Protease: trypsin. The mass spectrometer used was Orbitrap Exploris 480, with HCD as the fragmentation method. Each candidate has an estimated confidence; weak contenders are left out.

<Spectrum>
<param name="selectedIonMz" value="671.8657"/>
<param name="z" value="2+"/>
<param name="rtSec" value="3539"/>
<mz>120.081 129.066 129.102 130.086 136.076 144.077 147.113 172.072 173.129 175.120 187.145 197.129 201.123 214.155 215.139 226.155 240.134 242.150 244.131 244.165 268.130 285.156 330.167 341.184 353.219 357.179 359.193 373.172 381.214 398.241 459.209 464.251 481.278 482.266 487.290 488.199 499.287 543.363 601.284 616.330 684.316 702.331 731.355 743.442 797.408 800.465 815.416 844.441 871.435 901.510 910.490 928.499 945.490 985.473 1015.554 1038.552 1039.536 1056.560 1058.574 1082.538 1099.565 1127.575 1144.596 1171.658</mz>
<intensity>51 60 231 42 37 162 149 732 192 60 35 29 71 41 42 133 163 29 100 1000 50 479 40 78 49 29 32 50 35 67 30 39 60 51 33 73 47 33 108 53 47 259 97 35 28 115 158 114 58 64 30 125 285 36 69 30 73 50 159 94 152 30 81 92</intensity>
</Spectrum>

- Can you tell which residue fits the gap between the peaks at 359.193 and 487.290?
  Delta = 128.097; match: lysine (K) (residue mass 128.095).

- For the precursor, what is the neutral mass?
  It is 1341.717 Da, since (m/z − 1.00728) × 2 gives that value.

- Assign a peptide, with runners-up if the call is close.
  * [Carbamyl]-QLLTLDEKDPK	fairly confident

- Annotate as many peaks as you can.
  129.10 is y1-H2O | 130.09 is y1-NH3 | 144.08 is a1 | 147.11 is y1 | 172.07 is b1 | 187.15 is internal LT-CO | 197.13 is internal LT-H2O | 215.14 is internal LT | 226.16 is y2-H2O | 244.13 is internal KD | 244.17 is y2 | 268.13 is b2-NH3 | 285.16 is b2 | 330.17 is internal TLD | 341.18 is y3-H2O | 357.18 is y6-H2O²⁺ | 359.19 is y3 | 373.17 is internal DEK | 381.21 is b3-NH3 | 398.24 is b3 | 459.21 is internal TLDE | 481.28 is b4-H2O | 482.27 is b4-NH3 | 487.29 is y4 | 488.20 is internal DEKD | 499.29 is b4 | 616.33 is y5 | 731.36 is y6 | 844.44 is y7 | 945.49 is y8 | 1058.57 is y9 | 1082.54 is b9-NH3 | 1099.57 is b9 | 1171.66 is y10